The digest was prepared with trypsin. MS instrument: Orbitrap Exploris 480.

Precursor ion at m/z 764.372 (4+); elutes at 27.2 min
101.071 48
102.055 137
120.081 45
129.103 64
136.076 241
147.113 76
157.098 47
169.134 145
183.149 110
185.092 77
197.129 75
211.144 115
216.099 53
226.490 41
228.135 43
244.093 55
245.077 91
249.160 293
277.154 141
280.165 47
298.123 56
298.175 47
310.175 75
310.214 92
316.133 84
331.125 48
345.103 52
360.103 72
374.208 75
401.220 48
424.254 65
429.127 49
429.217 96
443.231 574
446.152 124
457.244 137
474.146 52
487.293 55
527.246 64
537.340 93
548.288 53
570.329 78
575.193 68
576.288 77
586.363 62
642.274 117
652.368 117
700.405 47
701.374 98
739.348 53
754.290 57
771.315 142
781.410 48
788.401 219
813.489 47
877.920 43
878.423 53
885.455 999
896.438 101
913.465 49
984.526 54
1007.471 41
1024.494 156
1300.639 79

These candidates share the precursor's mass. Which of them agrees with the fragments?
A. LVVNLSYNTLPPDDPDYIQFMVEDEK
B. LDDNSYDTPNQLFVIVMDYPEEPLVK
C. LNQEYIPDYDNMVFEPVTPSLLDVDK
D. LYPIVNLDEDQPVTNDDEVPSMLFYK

Select D (LYPIVNLDEDQPVTNDDEVPSMLFYK).

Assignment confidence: very high, 99%
Assigned peaks: 147.113 is y1; 310.175 is y2; 457.244 is y3; 570.329 is y4; 701.374 is y5; 788.401 is y6; 885.455 is y7; 443.231 is y7²⁺; 984.526 is y8; 877.920 is y15²⁺; 277.154 is b2; 374.208 is b3; 487.293 is b4; 586.363 is b5; 700.405 is b6; 813.489 is b7; 1300.639 is b11; 129.103 is y1-H2O; 548.288 is y9-H2O²⁺; 249.160 is a2; 157.098 is internal-PS-CO; 169.134 is internal-PV-CO; 183.149 is internal-PI-CO; 185.092 is internal-PS; 197.129 is internal-PV; 211.144 is internal-PI; 216.099 is internal-TN; 228.135 is internal-NL; 244.093 is internal-DQ; 245.077 is internal-DE; 280.165 is internal-PVT-H2O; 298.123 is internal-PSM-H2O; 298.175 is internal-PVT; 310.214 is internal-PIV; 316.133 is internal-PSM; 331.125 is internal-TND; 345.103 is internal-NDD; 360.103 is internal-DED; 424.254 is internal-PIVN; 429.217 is internal-PSML; 446.152 is internal-TNDD; 474.146 is internal-NDDE; 527.246 is internal-PVTND; 537.340 is internal-PIVNL; 576.288 is internal-PSMLF; 642.274 is internal-PVTNDD; 652.368 is internal-PIVNLD; 739.348 is internal-PSMLFY; 101.071 is Imm-Q; 102.055 is Imm-E; 120.081 is Imm-F; 136.076 is Imm-Y; 878.423 is y15²⁺ isotope